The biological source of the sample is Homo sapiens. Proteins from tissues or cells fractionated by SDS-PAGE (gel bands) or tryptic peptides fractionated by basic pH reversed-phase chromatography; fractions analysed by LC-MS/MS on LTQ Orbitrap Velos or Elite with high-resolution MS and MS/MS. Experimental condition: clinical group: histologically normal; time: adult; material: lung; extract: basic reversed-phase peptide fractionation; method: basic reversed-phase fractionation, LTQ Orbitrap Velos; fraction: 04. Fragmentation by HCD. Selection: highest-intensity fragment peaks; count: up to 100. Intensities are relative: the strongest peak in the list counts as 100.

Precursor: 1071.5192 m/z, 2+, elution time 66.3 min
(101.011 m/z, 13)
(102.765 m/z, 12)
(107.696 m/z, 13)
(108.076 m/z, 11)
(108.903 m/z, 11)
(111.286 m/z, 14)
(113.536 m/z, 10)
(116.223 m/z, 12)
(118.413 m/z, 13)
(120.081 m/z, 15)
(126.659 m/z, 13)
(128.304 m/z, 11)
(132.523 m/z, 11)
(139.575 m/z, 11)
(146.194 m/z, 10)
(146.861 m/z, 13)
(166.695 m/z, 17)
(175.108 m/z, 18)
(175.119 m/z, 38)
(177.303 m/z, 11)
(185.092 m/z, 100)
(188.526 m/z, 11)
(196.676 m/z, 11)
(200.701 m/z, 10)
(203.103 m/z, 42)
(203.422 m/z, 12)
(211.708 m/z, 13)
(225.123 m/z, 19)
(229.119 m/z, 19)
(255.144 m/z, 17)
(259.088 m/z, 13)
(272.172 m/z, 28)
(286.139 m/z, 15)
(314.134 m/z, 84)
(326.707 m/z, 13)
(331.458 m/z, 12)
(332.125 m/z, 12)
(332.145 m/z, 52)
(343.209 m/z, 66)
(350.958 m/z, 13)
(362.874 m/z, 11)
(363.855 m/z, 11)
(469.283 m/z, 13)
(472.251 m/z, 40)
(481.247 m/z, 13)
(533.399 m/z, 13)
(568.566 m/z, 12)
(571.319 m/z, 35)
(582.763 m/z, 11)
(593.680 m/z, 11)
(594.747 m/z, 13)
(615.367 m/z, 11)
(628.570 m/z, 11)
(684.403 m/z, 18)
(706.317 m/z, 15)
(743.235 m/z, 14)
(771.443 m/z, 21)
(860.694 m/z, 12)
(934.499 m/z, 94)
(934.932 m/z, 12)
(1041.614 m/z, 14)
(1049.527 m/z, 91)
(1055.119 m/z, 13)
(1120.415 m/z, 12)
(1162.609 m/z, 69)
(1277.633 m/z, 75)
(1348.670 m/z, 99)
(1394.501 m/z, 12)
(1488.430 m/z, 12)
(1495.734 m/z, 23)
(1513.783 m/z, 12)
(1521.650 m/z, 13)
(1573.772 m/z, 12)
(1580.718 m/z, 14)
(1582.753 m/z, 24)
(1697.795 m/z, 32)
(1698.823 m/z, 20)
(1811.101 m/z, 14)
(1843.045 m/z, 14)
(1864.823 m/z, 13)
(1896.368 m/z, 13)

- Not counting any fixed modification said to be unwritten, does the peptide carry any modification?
  Nope.

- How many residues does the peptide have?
  A total of 19 residues.

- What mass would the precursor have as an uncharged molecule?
  With 1.00728 as the proton mass, (m/z − 1.00728) × 2 = 2141.024 Da.

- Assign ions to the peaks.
    175.119 y1
  272.172 y2
  343.209 y3
  472.251 y4
  571.319 y5
  684.403 y6
  934.499 y8
  1049.527 y9
  1162.609 y10
  1277.633 y11
  1348.670 y12
  1495.734 y13
  1697.795 y15
  203.103 b2
  332.145 b3
  255.144 y2-NH3
  185.092 b2-H2O
  314.134 b3-H2O
  175.108 a2
  229.119 ID internal
  120.081 immonium F

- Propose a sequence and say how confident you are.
  TTEIDSFADIDYSLVEAPR
Probability correct: 99%

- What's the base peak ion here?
  The identity of the m/z 185.092 peak is b2-H2O: the first 2 residues (TT), charge 1+ after loss of water.

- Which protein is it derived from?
  Lipopolysaccharide-binding protein (LBP, P18428), residues 219 to 237.